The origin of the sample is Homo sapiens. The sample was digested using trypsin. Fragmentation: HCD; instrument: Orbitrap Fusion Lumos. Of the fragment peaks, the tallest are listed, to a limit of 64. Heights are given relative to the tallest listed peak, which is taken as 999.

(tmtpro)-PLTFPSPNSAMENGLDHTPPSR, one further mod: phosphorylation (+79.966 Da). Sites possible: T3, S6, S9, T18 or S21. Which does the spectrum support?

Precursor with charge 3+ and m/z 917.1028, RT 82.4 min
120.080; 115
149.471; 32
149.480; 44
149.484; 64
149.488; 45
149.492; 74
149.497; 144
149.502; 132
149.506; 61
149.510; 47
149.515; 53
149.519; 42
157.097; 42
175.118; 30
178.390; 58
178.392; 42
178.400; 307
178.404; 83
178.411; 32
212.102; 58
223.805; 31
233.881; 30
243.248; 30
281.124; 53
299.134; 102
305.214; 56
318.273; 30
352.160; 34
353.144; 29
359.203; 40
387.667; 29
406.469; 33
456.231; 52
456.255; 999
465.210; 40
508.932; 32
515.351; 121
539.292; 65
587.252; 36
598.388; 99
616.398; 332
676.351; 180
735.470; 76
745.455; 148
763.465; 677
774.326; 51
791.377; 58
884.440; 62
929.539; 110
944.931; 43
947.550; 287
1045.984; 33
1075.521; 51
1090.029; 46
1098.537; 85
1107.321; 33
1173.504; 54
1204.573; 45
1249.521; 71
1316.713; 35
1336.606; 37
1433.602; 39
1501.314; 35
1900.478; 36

The peptide is (tmtpro)-PLTFPSPNSAMENGLDHT(ph)PPSR; the site is T18. For y3 at 359.203 and y4 at 456.255, T18 gives a match and placement on S21 gives none. y10++ at 587.252, y6 at 774.326 and y10 at 1173.504 will fit T18 but will not fit S9. The site that agrees with y6 at 774.326, b6 at 947.550 and y10 at 1173.504 is T18 and not S6.

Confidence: 99%
Ions assigned: 120.080 F immonium | 175.118 y1 | 212.102 internal-PN | 281.124 internal-SPN-H2O | 299.134 internal-SPN | 305.214 whole tag | 359.203 y3 | 387.667 y6++ | 456.255 y4 | 515.351 b2 | 539.292 y5-H3PO4 | 587.252 y10++ | 598.388 b3-H2O | 616.398 b3 | 676.351 y6-H3PO4 | 735.470 a4 | 745.455 b4-H2O | 763.465 b4 | 774.326 y6 | 791.377 y7-H3PO4 | 884.440 p-H3PO4+++ | 929.539 b6-H2O | 944.931 y18-H3PO4++ | 947.550 b6 | 1075.521 y10-H3PO4 | 1098.537 b18-H3PO4++ | 1173.504 y10 | 1204.573 y11-H3PO4 | 1316.713 b10